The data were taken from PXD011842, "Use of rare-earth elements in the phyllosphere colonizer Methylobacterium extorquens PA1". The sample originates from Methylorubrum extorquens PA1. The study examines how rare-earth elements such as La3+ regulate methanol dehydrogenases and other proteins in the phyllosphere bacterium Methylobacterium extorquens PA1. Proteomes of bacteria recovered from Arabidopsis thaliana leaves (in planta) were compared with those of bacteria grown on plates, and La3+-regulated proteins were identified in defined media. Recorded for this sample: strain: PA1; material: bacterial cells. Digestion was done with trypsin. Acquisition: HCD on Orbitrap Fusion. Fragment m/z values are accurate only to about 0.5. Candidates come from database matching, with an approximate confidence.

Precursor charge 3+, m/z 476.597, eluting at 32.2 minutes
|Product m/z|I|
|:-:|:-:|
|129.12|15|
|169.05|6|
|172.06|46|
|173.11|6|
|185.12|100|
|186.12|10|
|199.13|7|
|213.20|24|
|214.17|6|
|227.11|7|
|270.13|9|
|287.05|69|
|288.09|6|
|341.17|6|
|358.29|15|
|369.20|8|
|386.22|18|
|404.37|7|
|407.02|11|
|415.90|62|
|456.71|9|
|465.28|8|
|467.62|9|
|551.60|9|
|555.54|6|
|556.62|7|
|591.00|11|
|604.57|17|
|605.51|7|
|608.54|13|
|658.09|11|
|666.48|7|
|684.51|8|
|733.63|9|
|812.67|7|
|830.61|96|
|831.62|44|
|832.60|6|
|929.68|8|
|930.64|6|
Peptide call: IVNGDVPESLKEK - secure
Calculated monoisotopic mass: 1426.7668 Da
Intensity explained: 67%
Cleavages seen: 8 of 12
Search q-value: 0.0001
Protein: Chaperone protein ClpB (clpB, B7L2I0)
Assigned peaks: 185.12 (a2); 830.61 (y7); 415.90 (y7 2+); 831.62 (y7 isotope); 213.20 (b2); 386.22 (y3-H2O); 604.57 (y5); 129.12 (y1-H2O); 358.29 (y6-H2O 2+); 608.54 (y11 2+); 658.09 (y12 2+); 407.02 (y7-H2O 2+); 551.60 (y10 2+); 456.71 (b9 2+ or y8-H2O 2+); 733.63 (y6); 929.68 (y8); 465.28 (y8 2+); 605.51 (y5 isotope); 812.67 (y7-H2O); 404.37 (y3); 930.64 (y8 isotope)